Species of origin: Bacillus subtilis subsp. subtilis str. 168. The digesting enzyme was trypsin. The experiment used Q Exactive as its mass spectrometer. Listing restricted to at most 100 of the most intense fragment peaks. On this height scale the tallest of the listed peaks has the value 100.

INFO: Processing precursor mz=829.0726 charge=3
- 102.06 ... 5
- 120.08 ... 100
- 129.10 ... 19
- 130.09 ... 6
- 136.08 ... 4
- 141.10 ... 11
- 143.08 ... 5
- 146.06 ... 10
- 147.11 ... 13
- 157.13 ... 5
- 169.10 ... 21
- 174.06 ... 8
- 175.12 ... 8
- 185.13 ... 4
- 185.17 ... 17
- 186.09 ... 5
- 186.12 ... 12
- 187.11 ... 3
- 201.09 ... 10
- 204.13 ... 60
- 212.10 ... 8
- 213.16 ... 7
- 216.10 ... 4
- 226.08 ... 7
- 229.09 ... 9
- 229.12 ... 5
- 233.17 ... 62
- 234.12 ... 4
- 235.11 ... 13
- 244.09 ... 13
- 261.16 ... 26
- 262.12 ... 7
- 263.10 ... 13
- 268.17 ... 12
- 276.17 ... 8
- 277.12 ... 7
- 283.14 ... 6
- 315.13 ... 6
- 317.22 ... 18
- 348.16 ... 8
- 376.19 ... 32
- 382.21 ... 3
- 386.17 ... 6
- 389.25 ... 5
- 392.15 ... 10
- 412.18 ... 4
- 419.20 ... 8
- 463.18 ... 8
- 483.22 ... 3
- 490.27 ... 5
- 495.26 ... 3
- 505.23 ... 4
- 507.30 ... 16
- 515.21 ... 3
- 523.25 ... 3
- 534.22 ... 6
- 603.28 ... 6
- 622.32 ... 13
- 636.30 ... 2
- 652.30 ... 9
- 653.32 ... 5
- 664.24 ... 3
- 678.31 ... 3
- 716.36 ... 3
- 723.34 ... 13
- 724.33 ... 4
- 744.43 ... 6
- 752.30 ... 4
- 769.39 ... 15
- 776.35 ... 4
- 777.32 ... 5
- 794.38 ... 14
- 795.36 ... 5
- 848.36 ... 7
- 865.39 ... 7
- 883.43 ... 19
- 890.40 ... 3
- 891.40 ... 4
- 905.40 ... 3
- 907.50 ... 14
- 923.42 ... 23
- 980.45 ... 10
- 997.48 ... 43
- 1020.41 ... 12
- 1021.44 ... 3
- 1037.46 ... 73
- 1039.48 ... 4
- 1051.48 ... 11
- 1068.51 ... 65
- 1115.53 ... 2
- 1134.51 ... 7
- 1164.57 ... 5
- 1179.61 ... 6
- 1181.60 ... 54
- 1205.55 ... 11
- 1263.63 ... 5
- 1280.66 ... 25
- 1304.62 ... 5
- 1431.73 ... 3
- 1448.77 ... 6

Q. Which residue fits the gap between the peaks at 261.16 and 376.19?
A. The interval measures 115.03 and matches aspartate (D), residue mass 115.03.

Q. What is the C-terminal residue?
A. It is lysine (K).

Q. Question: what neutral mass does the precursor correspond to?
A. Result 2484.196 Da; calc: (m/z − 1.00728) × 3.

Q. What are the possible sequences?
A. {"FLDFEAAENPAVIANNFDW(+3.99)IGK": 0.90}

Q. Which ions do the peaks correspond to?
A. 102.06 -> Imm-E | 120.08 -> Imm-F | 129.10 -> y(1)-H2O | 130.09 -> y(1)-NH3 | 141.10 -> int. PA-CO | 143.08 -> int. AA | 147.11 -> y(1) | 157.13 -> int. IA-CO | 169.10 -> int. PA | 185.13 -> int. IA | 185.17 -> int. VI-CO | 186.09 -> int. AN | 186.12 -> y(2)-H2O | 187.11 -> y(2)-NH3 | 201.09 -> int. EA | 204.13 -> y(2) | 212.10 -> int. NP | 213.16 -> int. VI | 216.10 -> int. EN-CO | 226.08 -> int. EN-H2O | 229.09 -> int. NN | 229.12 -> int. LD | 233.17 -> a(2) | 234.12 -> int. NF-CO | 235.11 -> int. DF-CO | 244.09 -> int. EN | 261.16 -> b(2) | 262.12 -> int. NF | 263.10 -> int. DF | 268.17 -> int. PAV | 277.12 -> int. FE | 283.14 -> int. NPA | 315.13 -> int. AEN | 317.22 -> y(3) | 348.16 -> int. FEA | 376.19 -> b(3) | 382.21 -> int. NPAV | 386.17 -> int. AAEN | 392.15 -> int. DFE | 412.18 -> int. AENP | 419.20 -> int. DW(+3.99)I | 463.18 -> int. DFEA | 490.27 -> y(4)-NH3 | 495.26 -> a(4) | 507.30 -> y(4) | 523.25 -> b(4) | 622.32 -> y(5) | 652.30 -> b(5) | 716.36 -> y(13)-NH3²⁺ | 723.34 -> b(6) | 769.39 -> y(6) | 794.38 -> b(7) | 883.43 -> y(7) | 905.40 -> b(8)-H2O | 923.42 -> b(8) | 980.45 -> y(8)-NH3 | 997.48 -> y(8) | 1037.46 -> b(9) | 1051.48 -> y(9)-NH3 | 1068.51 -> y(9) | 1134.51 -> b(10) | 1164.57 -> y(10)-NH3 | 1181.60 -> y(10) | 1205.55 -> b(11) | 1263.63 -> y(11)-NH3 | 1280.66 -> y(11) | 1304.62 -> b(12) | 1431.73 -> y(13)-NH3 | 1448.77 -> y(13)

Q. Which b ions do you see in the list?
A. b2, b3, b4, b5, b6, b7, b8, b9, b10, b11 and b12.

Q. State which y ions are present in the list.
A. y1, y2, y3, y4, y5, y6, y7, y8, y9, y10, y11 and y13.

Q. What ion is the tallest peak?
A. m/z: 120.08 | Ion: Imm-F | Description: the immonium ion of phenylalanine